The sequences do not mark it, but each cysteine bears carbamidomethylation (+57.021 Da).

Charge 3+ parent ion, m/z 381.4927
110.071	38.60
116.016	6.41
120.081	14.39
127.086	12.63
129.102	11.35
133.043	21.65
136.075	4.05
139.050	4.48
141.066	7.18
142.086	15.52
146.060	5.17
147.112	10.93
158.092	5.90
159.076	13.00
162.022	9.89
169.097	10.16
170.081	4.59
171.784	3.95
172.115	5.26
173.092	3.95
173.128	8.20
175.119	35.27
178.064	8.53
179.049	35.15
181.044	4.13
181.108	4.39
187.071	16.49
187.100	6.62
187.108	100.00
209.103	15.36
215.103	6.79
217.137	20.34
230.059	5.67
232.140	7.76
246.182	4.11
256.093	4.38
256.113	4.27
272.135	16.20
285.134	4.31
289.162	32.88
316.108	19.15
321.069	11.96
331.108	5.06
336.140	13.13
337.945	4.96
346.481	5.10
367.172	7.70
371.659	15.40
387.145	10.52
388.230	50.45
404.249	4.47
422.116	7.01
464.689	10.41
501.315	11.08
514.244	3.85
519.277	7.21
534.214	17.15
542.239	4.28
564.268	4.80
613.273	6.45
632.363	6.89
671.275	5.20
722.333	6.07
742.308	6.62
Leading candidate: DVGEAHFAHC
Confidence: 99%
Modified residues: only the fixed ones
Mass error: -4.2 ppm
Share of listed intensity explained: 40%
Bonds covered: 7 of 9
Order not fixed by the main ion series: D1-V2, G3-E4
Interpreted peaks: 110.07 is H immonium | 120.08 is F immonium | 133.04 is C(cam) immonium | 179.05 is y1 | 187.11 is a2 | 215.10 is b2 | 316.11 is y2 | 336.14 is y5(2+) | 371.66 is y6(2+) | 387.15 is y3 | 464.69 is y8(2+) | 534.21 is y4 | 671.28 is y5 | 742.31 is y6

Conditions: The protease here was trypsin. Instrument = Q Exactive.